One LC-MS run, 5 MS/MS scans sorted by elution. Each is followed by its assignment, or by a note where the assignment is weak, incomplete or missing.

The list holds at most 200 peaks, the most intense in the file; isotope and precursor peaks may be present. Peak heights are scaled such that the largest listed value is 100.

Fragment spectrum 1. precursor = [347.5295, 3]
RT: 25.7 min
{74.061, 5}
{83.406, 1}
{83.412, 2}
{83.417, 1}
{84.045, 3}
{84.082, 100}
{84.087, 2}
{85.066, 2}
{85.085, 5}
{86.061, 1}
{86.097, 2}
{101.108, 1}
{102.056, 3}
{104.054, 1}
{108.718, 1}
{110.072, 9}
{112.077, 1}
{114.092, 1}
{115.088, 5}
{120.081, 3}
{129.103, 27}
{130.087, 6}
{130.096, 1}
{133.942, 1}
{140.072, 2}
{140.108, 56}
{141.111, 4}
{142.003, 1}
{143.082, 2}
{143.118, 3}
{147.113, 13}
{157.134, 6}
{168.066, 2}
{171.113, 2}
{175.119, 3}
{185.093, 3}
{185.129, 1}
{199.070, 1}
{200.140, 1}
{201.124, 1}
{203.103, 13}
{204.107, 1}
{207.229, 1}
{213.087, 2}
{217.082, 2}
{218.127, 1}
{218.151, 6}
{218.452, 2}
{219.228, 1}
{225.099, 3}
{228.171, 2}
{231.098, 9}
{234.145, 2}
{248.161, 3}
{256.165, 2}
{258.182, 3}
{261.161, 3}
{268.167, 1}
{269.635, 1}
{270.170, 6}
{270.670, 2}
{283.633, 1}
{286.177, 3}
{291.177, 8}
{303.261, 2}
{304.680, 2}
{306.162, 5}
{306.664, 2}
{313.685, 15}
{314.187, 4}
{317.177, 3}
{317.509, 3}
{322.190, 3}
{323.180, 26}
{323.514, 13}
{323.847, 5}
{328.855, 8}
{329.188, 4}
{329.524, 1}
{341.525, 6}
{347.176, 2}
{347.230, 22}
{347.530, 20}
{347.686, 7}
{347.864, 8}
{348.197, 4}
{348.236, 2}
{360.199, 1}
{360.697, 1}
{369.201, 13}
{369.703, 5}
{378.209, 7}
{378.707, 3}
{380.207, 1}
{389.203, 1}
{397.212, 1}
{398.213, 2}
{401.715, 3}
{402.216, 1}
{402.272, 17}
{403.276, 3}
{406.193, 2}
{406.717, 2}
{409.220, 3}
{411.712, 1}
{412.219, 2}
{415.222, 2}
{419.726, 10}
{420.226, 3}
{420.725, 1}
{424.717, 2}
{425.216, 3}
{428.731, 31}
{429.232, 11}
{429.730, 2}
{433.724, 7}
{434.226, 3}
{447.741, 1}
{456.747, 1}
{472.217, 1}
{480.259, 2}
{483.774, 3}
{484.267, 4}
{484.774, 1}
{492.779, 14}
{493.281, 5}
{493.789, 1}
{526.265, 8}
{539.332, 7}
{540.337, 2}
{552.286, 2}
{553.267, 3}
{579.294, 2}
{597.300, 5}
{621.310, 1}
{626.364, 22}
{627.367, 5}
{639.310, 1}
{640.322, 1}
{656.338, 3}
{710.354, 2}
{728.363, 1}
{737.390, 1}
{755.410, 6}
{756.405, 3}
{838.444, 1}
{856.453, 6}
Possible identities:
- [+56.0262]-KTESHK[+56.0262]AK: 0.70
- K[+56.0262]TESHK[+56.0262]AK: 0.15
Too few site-determining ions to place the modification firmly.
Marked peaks (best match):
- y(1)++, 74.061
- imm(E-H2O), 84.045
- imm(K-NH3), 84.082
- imm(K-NH3) isotope, 85.085
- imm(K), 101.108
- imm(E), 102.056
- imm(H), 110.072
- y(1)-H2O, 129.103
- y(1)-NH3, 130.087
- y(1), 147.113
- a(1), 157.134
- b(1), 185.129
- y(2)-H2O, 200.140
- y(2)-NH3, 201.124
- y(2), 218.151
- a(2), 258.182
- b(2)-H2O, 268.167
- y(4)++, 270.170
- y(4)++ isotope, 270.670
- b(2), 286.177
- y(5)-H2O++, 304.680
- y(5)++, 313.685
- y(5)++ isotope, 314.187
- parent-H2O+++, 341.525
- parent+++, 347.530
- parent+++ isotope, 347.864
- parent+++ 2nd isotope, 348.197
- y(6)-H2O++, 369.201
- y(6)-H2O++ isotope, 369.703
- y(6)++, 378.209
- y(6)++ isotope, 378.707
- b(3)-H2O, 397.212
- y(3), 402.272
- y(3) isotope, 403.276
- internal-SHK[+56.0262], 409.220
- b(6)++, 412.219
- b(3), 415.222
- y(7)-H2O++, 419.726
- y(7)-H2O++ isotope, 420.226
- y(7)-H2O++ 2nd isotope, 420.725
- y(7)++, 428.731
- y(7)++ isotope, 429.232
- y(7)++ 2nd isotope, 429.730
- b(7)++, 447.741
- internal-SHK[+56.0262]A, 480.259
- y(4), 539.332
- y(4) isotope, 540.337
- y(5), 626.364
- y(5) isotope, 627.367
- b(5), 639.310
- y(6)-H2O, 737.390
- y(6), 755.410
- y(7)-H2O, 838.444
- y(7), 856.453

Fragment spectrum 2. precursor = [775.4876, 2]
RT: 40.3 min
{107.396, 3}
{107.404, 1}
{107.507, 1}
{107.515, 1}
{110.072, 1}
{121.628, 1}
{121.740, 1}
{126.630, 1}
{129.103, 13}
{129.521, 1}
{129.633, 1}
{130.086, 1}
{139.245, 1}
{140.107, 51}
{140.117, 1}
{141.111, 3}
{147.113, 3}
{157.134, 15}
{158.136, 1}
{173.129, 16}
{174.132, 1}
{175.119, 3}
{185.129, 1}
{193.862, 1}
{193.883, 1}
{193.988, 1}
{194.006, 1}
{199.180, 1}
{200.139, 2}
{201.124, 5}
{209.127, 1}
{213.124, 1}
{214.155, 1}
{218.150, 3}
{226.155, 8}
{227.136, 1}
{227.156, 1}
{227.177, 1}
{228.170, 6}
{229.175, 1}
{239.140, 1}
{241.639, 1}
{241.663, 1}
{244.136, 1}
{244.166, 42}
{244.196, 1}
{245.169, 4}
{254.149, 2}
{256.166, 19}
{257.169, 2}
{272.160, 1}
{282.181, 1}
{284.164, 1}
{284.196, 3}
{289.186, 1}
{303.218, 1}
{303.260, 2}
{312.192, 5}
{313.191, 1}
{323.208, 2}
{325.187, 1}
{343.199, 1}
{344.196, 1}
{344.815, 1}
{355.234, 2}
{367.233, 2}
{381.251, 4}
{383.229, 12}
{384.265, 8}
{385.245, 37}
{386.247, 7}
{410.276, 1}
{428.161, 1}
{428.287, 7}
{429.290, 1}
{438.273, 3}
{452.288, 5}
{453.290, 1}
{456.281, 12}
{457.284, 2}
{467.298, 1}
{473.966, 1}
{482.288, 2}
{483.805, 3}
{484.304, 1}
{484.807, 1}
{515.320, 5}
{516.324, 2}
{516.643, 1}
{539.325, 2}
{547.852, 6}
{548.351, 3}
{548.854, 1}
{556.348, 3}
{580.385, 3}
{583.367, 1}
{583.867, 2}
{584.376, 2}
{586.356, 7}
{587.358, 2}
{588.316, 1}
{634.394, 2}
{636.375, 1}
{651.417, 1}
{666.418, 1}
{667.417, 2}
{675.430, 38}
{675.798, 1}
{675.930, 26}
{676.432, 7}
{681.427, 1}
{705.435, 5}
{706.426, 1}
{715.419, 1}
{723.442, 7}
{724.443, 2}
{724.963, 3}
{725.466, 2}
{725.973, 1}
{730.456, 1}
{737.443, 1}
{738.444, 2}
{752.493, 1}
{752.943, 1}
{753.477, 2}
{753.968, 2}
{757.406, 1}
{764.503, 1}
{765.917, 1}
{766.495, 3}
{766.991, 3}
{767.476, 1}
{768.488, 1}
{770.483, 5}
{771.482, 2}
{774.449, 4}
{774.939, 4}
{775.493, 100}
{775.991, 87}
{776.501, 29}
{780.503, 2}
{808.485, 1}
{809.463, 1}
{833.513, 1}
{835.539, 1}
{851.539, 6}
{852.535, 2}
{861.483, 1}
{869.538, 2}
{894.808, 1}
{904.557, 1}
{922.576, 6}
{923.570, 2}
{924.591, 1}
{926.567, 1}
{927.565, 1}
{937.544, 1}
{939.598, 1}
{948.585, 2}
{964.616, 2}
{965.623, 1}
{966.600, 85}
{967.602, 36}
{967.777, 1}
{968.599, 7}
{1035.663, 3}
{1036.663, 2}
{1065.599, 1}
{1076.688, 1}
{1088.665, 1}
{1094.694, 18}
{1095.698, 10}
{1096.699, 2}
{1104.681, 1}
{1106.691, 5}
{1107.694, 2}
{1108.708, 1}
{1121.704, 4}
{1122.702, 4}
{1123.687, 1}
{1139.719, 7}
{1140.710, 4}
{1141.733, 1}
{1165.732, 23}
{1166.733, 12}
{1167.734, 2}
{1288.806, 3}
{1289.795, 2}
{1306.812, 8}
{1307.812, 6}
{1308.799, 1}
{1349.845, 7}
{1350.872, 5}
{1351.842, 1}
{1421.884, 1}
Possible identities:
- ALVATPGKK[+56.0262]GAAIPAK at M+1: 0.35
Marked peaks:
- y(1)-H2O, 129.103
- y(1)-NH3, 130.086
- y(1), 147.113
- a(2), 157.134
- a(2) isotope, 158.136
- b(2), 185.129
- y(2)-H2O, 200.139
- y(2)-NH3, 201.124
- y(2), 218.150
- b(3), 284.196
- b(4), 355.234
- y(4)-H2O, 410.276
- y(4), 428.287
- y(4) isotope, 429.290
- b(5)-H2O, 438.273
- b(5), 456.281
- b(5) isotope, 457.284
- y(15)-H2O++, 730.456
- b(8), 738.444
- b(9)-H2O, 904.557
- b(9), 922.576
- y(9), 939.598

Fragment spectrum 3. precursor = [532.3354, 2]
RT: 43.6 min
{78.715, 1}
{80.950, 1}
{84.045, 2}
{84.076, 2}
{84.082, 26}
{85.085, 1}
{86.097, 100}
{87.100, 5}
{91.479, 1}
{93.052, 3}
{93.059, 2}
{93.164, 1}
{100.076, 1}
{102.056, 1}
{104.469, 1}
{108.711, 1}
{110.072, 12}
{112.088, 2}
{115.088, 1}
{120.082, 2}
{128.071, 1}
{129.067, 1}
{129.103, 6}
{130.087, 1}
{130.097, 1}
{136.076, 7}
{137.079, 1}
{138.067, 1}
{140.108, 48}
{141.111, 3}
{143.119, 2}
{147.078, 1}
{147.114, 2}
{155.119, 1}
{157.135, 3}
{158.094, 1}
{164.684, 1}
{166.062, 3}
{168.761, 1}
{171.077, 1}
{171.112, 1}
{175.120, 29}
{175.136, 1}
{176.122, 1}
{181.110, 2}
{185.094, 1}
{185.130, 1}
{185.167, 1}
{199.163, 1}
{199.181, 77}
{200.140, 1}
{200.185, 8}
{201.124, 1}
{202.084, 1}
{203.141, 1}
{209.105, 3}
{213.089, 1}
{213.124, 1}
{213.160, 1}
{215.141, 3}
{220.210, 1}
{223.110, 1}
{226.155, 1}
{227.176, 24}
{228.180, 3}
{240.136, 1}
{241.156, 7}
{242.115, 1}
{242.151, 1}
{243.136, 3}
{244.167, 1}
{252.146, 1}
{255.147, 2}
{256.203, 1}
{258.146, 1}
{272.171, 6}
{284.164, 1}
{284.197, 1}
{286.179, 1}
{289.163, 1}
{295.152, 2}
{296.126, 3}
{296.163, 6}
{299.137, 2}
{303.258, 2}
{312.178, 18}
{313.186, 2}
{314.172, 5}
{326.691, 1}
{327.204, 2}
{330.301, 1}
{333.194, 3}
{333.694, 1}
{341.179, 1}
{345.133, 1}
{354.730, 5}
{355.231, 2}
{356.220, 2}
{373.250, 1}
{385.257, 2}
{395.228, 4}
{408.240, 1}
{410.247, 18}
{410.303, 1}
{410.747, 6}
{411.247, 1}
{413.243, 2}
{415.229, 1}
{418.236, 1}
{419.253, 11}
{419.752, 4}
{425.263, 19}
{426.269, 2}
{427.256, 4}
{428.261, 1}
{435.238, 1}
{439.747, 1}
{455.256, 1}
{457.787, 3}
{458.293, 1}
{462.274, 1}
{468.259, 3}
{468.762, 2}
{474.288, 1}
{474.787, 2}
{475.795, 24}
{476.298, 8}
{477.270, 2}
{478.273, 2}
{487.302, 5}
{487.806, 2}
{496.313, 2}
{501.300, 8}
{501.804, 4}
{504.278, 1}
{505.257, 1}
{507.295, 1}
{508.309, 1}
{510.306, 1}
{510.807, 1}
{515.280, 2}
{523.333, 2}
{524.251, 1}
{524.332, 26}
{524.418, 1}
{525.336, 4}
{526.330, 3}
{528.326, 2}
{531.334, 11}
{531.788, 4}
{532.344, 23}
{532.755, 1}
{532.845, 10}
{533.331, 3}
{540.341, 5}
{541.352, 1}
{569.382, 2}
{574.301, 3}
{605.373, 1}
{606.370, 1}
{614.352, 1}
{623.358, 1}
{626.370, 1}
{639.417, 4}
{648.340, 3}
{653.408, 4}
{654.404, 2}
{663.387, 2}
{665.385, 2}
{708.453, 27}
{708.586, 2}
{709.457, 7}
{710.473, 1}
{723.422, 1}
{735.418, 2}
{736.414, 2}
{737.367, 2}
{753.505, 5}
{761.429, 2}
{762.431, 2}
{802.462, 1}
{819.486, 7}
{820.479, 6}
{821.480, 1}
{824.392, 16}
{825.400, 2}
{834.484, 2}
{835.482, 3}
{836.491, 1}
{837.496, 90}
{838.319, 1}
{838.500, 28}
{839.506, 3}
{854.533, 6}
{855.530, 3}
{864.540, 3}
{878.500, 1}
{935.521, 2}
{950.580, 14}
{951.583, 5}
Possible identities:
- IIEK[+56.0262]VIHR: 0.90
Error: +1.2 ppm; Explained intensity: 62%; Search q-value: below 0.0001
Marked peaks:
- imm(E-H2O), 84.045
- imm(L/I), 86.097
- imm(L/I) isotope, 87.100
- imm(E), 102.056
- imm(H), 110.072
- imm(R-NH3), 112.088
- y(1)-NH3, 158.094
- y(1), 175.120
- y(1) isotope, 176.122
- internal-VI-CO, 185.167
- a(2), 199.181
- a(2) isotope, 200.185
- internal-VI, 213.160
- internal-IE-CO, 215.141
- b(2), 227.176
- b(2) isotope, 228.180
- internal-IE, 243.136
- internal-K[+56.0262]V-CO, 256.203
- internal-K[+56.0262]V, 284.197
- internal-EK[+56.0262]-CO, 286.179
- y(2)-NH3, 295.152
- internal-EK[+56.0262]-H2O, 296.163
- y(2), 312.178
- internal-EK[+56.0262], 314.172
- y(5)++, 354.730
- y(5)++ isotope, 355.231
- b(3), 356.220
- internal-EK[+56.0262]V-H2O, 395.228
- y(3)-NH3, 408.240
- y(6)-H2O++, 410.247
- y(6)-H2O++ isotope, 410.747
- y(6)-H2O++ 2nd isotope, 411.247
- internal-EK[+56.0262]V, 413.243
- y(6)++, 419.253
- y(6)++ isotope, 419.752
- y(3), 425.263
- y(3) isotope, 426.269
- internal-IEK[+56.0262], 427.256
- internal-IEK[+56.0262] isotope, 428.261
- y(7)++, 475.795
- y(7)++ isotope, 476.298
- parent-H2O++, 523.333
- y(4), 524.332
- y(4) isotope, 525.336
- b(4), 540.341
- y(5), 708.453
- y(5) isotope, 709.457
- y(6)-H2O, 819.486
- y(6), 837.496
- y(6) isotope, 838.500
- y(6) 2nd isotope, 839.506
- y(7), 950.580
- y(7) isotope, 951.583

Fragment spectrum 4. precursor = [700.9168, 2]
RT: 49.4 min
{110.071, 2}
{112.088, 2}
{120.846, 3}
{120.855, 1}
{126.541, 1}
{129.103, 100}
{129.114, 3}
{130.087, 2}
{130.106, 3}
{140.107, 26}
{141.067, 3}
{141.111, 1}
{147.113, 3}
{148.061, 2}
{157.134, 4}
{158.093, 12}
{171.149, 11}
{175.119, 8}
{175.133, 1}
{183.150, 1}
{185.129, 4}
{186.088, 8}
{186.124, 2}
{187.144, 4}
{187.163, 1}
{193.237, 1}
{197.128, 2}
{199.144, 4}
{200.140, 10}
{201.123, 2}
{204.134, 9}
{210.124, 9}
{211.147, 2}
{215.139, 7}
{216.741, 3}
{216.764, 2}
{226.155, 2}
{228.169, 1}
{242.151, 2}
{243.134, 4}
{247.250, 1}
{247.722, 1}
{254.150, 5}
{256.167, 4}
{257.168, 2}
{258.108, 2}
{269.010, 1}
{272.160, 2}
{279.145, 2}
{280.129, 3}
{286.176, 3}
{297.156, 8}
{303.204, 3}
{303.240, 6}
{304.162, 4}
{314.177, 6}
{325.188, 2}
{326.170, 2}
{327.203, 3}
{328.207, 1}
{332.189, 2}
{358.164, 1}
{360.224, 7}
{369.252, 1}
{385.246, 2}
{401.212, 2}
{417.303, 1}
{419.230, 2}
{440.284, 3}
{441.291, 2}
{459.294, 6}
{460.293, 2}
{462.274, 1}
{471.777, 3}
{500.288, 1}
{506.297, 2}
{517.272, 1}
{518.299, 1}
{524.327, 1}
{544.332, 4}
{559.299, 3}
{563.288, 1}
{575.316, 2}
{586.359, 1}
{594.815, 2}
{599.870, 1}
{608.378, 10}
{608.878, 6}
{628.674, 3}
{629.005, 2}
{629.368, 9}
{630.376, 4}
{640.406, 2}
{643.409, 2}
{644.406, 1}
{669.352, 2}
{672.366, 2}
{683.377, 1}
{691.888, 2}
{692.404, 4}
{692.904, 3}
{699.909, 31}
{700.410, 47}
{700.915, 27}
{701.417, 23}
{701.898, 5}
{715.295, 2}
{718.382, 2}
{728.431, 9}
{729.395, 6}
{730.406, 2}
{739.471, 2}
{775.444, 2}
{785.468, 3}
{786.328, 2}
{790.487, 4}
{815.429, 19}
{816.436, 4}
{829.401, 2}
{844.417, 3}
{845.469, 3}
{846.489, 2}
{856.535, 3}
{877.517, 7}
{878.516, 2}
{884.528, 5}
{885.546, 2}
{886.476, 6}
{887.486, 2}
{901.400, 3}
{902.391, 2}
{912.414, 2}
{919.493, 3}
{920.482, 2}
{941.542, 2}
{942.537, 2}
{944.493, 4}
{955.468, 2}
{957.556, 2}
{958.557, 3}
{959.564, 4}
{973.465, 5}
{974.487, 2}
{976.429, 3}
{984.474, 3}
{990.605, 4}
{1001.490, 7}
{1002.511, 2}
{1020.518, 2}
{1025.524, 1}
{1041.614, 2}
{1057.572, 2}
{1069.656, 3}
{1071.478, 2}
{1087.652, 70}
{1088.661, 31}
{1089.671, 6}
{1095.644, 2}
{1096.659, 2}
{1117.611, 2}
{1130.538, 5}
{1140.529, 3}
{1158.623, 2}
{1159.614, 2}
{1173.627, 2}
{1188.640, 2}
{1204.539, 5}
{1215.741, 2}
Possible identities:
- NAKPLSFK[+56.0262]VGVGK: 0.90
Error: +0.2 ppm; Explained intensity: 48%; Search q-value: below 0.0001
Marked peaks:
- y(1)-H2O, 129.103
- y(1)-NH3, 130.087
- y(1)-H2O isotope, 130.106
- y(1), 147.113
- a(2), 158.093
- b(2), 186.088
- y(2)-H2O, 186.124
- y(2), 204.134
- internal-VGV, 256.167
- y(3)-NH3, 286.176
- b(3)-NH3, 297.156
- y(3), 303.204
- b(3), 314.177
- y(4), 360.224
- internal-SFK[+56.0262], 419.230
- y(5), 459.294
- y(5) isotope, 460.293
- b(8)++, 471.777
- internal-SFK[+56.0262]V, 518.299
- b(5), 524.327
- y(10)++, 544.332
- y(11)-NH3++, 599.870
- y(11)++, 608.378
- y(11)++ isotope, 608.878
- internal-PLSFK[+56.0262], 629.368
- internal-PLSFK[+56.0262] isotope, 630.376
- y(6), 643.409
- y(6) isotope, 644.406
- parent-NH3++, 692.404
- parent-NH3++ isotope, 692.904
- parent++, 700.915
- parent++ isotope, 701.417
- internal-PLSFK[+56.0262]V, 728.431
- y(7), 790.487
- y(8), 877.517
- y(8) isotope, 878.516
- y(9), 990.605
- b(9), 1041.614
- y(10)-H2O, 1069.656
- y(10), 1087.652
- y(10) isotope, 1088.661
- y(10) 2nd isotope, 1089.671
- y(11), 1215.741

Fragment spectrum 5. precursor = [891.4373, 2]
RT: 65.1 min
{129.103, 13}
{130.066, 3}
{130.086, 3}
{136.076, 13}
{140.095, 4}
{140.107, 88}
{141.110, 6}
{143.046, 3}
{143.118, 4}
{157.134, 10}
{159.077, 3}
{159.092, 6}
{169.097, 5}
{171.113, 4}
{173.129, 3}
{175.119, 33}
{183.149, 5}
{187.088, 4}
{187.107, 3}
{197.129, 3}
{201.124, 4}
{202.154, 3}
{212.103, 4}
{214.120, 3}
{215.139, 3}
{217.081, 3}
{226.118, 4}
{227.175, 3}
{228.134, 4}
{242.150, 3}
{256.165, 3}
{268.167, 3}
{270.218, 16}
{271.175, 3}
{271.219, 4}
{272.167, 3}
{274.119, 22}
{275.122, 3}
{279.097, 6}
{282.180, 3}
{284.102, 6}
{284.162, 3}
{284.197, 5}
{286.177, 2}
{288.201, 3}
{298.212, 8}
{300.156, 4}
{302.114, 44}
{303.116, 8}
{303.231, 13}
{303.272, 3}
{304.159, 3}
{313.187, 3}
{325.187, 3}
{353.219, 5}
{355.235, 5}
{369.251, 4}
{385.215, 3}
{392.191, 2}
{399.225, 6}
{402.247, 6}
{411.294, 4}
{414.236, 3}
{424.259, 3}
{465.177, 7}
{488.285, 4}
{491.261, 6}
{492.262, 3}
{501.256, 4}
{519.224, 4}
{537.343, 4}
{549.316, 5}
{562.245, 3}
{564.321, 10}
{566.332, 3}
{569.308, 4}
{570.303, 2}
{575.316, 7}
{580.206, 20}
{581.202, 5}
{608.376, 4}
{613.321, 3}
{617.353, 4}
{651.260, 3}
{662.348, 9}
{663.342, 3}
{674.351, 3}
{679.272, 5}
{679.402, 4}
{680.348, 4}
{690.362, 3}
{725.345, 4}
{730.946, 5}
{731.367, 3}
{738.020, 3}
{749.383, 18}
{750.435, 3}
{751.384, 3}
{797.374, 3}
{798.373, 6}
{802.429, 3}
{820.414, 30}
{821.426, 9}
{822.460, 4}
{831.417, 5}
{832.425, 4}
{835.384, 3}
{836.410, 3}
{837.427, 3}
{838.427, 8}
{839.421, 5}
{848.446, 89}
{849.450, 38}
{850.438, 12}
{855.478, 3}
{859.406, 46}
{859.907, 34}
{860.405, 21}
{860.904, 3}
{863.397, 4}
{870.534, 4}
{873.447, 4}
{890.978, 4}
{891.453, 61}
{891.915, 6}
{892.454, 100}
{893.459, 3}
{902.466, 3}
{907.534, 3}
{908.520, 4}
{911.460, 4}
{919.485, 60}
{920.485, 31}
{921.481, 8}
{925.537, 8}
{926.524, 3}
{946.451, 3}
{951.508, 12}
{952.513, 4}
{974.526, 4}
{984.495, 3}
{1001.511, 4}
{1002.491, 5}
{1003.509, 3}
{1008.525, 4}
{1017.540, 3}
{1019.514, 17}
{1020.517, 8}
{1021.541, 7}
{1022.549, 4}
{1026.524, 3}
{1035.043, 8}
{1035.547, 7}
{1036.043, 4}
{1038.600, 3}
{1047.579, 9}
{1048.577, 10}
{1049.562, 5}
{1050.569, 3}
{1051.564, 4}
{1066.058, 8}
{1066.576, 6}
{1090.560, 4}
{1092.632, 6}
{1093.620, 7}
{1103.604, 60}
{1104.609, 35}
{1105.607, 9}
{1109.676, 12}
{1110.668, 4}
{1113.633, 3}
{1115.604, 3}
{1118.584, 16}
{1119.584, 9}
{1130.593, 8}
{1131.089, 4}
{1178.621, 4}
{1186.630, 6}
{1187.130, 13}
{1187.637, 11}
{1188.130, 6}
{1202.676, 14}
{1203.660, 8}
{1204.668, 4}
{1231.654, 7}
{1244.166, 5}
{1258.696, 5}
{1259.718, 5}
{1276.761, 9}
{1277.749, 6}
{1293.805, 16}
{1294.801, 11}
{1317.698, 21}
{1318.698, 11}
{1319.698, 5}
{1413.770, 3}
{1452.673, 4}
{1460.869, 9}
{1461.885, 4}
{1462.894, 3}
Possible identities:
- DWYDVK[+56.0262]APAMFNIR: 0.90
Error: -0.4 ppm; Explained intensity: 33%; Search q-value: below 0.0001
Marked peaks:
- imm(Y), 136.076
- imm(W), 159.092
- y(1), 175.119
- y(2)-NH3, 271.175
- a(2), 274.119
- a(2) isotope, 275.122
- b(2)-H2O, 284.102
- y(2), 288.201
- b(2), 302.114
- b(2) isotope, 303.116
- internal-K[+56.0262]AP, 353.219
- internal-VK[+56.0262]A, 355.235
- internal-DVK[+56.0262], 399.225
- y(3), 402.247
- internal-K[+56.0262]APA, 424.259
- b(3), 465.177
- y(4), 549.316
- b(4), 580.206
- b(5), 679.272
- y(7)-NH3, 831.417
- y(7)-NH3 isotope, 832.425
- y(7), 848.446
- y(7) isotope, 849.450
- b(6), 863.397
- y(8)-NH3, 902.466
- y(8), 919.485
- y(8) isotope, 920.485
- y(8) 2nd isotope, 921.481
- y(9), 1103.604
- y(9) isotope, 1104.609
- y(9) 2nd isotope, 1105.607
- y(10), 1202.676
- y(11), 1317.698
- y(11) isotope, 1318.698
- y(11) 2nd isotope, 1319.698

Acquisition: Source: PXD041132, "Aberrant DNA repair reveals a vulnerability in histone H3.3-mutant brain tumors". The biological source of the sample is Homo sapiens. Recorded for this sample: strain: U2OS; material: cells (histone gel bands from total extract). Enzyme used for proteolysis: trypsin. Instrument used: Q Exactive HF. Fragmentation used: HCD.